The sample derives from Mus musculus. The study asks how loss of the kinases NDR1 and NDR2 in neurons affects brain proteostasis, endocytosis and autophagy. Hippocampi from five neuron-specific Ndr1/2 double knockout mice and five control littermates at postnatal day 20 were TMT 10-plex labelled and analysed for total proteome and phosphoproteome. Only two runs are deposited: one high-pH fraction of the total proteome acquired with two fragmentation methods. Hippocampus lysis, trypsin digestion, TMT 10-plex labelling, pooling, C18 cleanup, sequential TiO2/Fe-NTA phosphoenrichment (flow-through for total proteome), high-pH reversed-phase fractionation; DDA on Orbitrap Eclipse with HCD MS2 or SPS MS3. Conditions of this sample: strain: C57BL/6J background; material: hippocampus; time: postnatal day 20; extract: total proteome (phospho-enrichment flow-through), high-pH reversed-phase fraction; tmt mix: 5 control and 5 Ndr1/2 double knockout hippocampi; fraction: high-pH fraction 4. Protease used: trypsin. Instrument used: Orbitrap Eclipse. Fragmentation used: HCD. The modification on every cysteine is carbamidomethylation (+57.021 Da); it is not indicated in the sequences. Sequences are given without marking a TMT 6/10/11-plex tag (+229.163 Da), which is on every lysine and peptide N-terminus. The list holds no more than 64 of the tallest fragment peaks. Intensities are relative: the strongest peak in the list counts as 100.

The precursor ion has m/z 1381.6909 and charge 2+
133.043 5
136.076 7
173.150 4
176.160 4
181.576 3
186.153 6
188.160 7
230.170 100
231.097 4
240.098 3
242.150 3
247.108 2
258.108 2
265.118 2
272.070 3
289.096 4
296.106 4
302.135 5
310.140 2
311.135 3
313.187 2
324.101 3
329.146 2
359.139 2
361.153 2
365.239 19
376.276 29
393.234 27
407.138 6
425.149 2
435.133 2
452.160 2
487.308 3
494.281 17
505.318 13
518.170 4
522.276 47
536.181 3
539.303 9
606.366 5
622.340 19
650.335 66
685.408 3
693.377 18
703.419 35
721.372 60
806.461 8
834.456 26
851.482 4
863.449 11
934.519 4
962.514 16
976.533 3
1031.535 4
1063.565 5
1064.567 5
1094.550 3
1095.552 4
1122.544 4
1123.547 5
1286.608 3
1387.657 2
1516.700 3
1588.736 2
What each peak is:
* 376.28 = y1+ +K
* 505.32 = y2+ +E
* 606.37 = y3+ +T
* 703.42 = y4+ +P
* 863.45 = y5+ +C
* 976.53 = y6+ +L
* 1063.57 = y7+ +S
* 393.23 = b1+ +Y
* 522.28 = b2+ +E
* 650.34 = b3+ +Q
* 721.37 = b4+ +A
* 834.46 = b5+ +I
* 962.51 = b6+ +Q
* 1122.54 = b7+ +C
* 487.31 = y2-H2O+
* 685.41 = y4-H2O+
* 365.24 = a1+
* 494.28 = a2+
* 622.34 = a3+
* 693.38 = a4+
* 806.46 = a5+
* 934.52 = a6+
* 1094.55 = a7+
* 231.10 = internal-TE
* 240.10 = internal-EQ-H2O
* 242.15 = internal-IQ
* 247.11 = internal-YT-H2O
* 258.11 = internal-EQ
* 265.12 = internal-YT
* 289.10 = internal-QC
* 296.11 = internal-CY-CO
* 302.14 = internal-TEA
* 311.14 = internal-EQA-H2O
* 313.19 = internal-QAI
* 324.10 = internal-CY
* 329.15 = internal-EQA
* 359.14 = internal-CPT
* 361.15 = internal-SLC
* 407.14 = internal-CYT-H2O
* 425.15 = internal-CYT
* 452.16 = internal-QCY
* 133.04 = Imm-C(cam)
* 136.08 = Imm-Y
* 230.17 = intact tag
* 1064.57 = y7+ 13C
* 1095.55 = a7+ 13C
* 1123.55 = b7+ 13C
Proposed peptides: {"YEQAIQCYTEAISLCPTEK": "firm"}
Modifications: only the fixed ones; Molecular formula: C115[13C]8H194N26[15N]2O39S2; Mass error: -1.3 ppm; Share of listed intensity explained: 90%; Neutral mass: 2761.367 Da; Residues the ladder does not order: Y8-I12